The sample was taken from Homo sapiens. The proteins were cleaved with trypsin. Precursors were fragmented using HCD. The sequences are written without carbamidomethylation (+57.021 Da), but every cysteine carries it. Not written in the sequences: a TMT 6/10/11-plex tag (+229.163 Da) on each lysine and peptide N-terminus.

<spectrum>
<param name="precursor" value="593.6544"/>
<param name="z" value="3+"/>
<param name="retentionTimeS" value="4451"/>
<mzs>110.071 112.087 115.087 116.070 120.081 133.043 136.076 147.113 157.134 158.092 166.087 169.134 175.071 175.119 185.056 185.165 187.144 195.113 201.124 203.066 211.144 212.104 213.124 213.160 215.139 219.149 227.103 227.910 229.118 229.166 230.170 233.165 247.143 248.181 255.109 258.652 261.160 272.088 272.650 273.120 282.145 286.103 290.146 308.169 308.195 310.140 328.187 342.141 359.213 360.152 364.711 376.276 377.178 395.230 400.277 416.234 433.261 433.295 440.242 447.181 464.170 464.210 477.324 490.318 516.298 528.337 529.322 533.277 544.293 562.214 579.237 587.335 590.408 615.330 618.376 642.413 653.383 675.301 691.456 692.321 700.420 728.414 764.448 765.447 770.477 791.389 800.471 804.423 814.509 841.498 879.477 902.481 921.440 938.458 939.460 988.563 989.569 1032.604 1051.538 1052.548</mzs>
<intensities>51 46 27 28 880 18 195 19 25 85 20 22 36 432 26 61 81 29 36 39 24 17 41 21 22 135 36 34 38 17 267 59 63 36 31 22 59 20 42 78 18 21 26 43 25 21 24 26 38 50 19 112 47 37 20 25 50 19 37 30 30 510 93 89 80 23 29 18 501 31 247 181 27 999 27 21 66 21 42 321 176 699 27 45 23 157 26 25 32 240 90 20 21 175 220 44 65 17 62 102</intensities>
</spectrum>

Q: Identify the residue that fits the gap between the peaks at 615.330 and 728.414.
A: Peak-to-peak difference 113.084; matches leucine or isoleucine (L/I), residue mass 113.084.

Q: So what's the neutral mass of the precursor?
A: Mass (neutral) 1777.941 Da, computed as (m/z − 1.00728) × 3.

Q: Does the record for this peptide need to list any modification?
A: None to report.

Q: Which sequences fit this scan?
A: EGQAIIFVIDSSDR
Assignment confidence: 99%
Next best: none

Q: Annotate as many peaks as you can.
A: 112.087: imm R-NH3, 120.081: imm F, 158.092: y1-NH3, 175.071: SS internal, 175.119: y1, 185.056: DS-H2O internal, 185.165: VI-CO internal, 201.124: ID-CO internal, 203.066: DS internal, 213.160: VI internal, 219.149: FV-CO internal, 229.118: ID internal, 230.170: whole tag, 233.165: IF-CO internal, 247.143: FV internal, 261.160: IF internal, 273.120: y2-NH3, 290.146: y2, 328.187: VID internal, 359.213: b1, 360.152: y3-NH3, 377.178: y3, 416.234: b2, 447.181: y4-NH3, 464.210: y4, 516.298: a3, 544.293: b3, 562.214: y5-NH3, 579.237: y5, 587.335: a4, 615.330: b4, 675.301: y6-NH3, 692.321: y6, 700.420: a5, 728.414: b5, 791.389: y7, 841.498: b6, 921.440: y8-NH3, 938.458: y8, 988.563: b7, 1051.538: y9